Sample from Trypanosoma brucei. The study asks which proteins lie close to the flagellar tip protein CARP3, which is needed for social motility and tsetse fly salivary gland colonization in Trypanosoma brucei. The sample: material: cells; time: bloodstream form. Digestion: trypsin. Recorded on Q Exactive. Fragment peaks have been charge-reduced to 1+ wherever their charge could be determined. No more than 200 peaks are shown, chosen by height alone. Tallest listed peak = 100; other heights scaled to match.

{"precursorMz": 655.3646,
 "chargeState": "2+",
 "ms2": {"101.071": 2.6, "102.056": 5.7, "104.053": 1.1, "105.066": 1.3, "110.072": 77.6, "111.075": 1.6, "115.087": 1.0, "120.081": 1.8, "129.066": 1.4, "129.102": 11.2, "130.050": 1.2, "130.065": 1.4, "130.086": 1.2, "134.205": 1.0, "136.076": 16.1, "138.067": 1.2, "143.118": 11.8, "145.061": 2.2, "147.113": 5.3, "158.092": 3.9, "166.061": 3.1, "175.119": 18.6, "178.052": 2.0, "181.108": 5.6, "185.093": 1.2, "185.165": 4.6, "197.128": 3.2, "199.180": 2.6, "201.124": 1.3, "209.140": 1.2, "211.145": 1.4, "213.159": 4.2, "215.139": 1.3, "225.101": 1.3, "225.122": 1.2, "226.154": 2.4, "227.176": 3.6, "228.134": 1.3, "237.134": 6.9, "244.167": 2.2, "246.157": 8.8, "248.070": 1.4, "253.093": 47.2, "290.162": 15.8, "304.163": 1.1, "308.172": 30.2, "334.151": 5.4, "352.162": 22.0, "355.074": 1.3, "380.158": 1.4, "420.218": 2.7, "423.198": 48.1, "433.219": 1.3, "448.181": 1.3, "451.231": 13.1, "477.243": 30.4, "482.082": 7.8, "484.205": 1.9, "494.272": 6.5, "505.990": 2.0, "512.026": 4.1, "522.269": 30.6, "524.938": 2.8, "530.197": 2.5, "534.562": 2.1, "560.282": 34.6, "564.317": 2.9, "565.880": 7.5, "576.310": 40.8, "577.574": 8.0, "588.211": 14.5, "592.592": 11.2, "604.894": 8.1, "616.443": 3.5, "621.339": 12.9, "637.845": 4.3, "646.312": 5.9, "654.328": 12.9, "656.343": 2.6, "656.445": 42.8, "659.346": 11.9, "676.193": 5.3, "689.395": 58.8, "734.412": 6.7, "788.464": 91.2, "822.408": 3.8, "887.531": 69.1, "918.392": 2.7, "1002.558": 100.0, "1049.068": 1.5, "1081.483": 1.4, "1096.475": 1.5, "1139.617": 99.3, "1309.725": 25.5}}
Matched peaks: y10 at 1002.56, y11 at 1139.62, y8 at 788.46, imm H at 110.07, y9 at 887.53, y7 at 689.40, b4 at 423.20, HD internal at 253.09, y6 at 576.31, b5 at 522.27, y5 at 477.24, b3 at 308.17, p at 1309.73, VHD internal at 352.16, y1 at 175.12, b3-18 at 290.16, VHDV internal at 451.23, b6 at 621.34, a2 at 143.12, VH internal at 237.13, b7 at 734.41, a5 at 494.27, VL-28 internal at 185.17, VL internal at 213.16, y1-17 at 158.09, y4 at 420.22, GS internal at 145.06, imm H iso1 at 111.08, VH-28 internal at 209.14
Assignment: AVHDVVLVGGSTR (prob. 0.99)
Calculated monoisotopic mass: 1308.7150 Da